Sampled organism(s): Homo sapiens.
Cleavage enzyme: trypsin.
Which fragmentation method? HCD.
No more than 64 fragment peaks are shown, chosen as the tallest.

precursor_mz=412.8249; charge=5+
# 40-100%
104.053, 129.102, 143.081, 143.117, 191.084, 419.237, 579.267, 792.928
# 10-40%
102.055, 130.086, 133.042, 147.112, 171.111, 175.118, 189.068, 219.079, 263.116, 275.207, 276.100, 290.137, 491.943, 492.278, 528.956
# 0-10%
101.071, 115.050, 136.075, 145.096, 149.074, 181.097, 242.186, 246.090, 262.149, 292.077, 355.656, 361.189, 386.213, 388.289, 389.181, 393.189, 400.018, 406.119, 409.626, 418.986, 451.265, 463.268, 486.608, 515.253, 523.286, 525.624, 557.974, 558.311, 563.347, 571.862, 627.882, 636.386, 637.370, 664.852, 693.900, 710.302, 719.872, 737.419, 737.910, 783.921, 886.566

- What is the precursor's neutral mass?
  Neutral mass: 2059.088 Da; formula: (m/z − 1.00728) × 5.

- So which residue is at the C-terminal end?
  Lysine, symbol K.

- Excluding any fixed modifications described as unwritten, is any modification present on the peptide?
  No modification to report.

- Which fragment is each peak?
  147.11	y1
275.21	y2
388.29	y3
886.57	y7
571.86	y9++
636.39	y10++
693.90	y11++
737.42	y12++
491.94	y12+++
525.62	y13+++
557.97	y14+++
219.08	b2
276.10	b3
389.18	b4
129.10	y1-H2O
130.09	y1-NH3
563.35	y9-NH3++
191.08	a2
361.19	a4
101.07	immonium Q
102.06	immonium E
104.05	immonium M
492.28	y12+++ iso1
558.31	y14+++ iso1

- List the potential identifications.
  SMGLPTSDEQKKQEILKK
Assignment confidence: 99%

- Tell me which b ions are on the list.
  b2, b3 and b4.

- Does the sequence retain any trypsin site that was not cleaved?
  3 altogether: after K11, K12 and K17.